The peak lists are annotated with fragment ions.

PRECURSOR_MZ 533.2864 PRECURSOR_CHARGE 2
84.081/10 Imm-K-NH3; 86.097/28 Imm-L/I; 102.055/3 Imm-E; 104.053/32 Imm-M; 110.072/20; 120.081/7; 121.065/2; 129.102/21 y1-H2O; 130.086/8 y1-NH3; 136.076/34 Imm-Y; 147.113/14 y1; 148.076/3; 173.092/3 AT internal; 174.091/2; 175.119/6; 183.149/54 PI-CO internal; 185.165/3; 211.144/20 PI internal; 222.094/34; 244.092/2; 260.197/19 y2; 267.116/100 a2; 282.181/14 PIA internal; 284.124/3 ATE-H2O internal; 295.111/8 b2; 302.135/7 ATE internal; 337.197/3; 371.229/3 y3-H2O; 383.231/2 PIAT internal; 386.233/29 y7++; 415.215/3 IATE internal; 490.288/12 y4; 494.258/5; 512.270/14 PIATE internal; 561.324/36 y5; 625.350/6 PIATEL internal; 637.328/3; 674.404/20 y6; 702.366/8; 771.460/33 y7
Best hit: MYPIATELK
Probability correct: 99%
Alternatives: none found
Modified residues: none
Chemical formula: C49H80N10O14S
Monoisotopic mass: 1064.5576 Da
Precursor error: +0.6 ppm
Matched intensity: 84%
Bond coverage: 6 of 8
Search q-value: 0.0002
Organism: Salmonella enterica
Measured neutral mass: 1064.558 Da
Residues the ladder does not order: M1-Y2, T6-E7

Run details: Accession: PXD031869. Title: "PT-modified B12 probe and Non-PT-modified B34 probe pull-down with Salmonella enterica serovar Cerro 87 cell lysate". Derived from Salmonella enterica subsp. enterica serovar Cerro. Sample details: strain: Cerro 87; material: cell lysate pull-down; medium: LB; treatment: PT-modified DNA probe B12 pull-down. Proteolysis: trypsin. The instrument in this experiment was Q Exactive.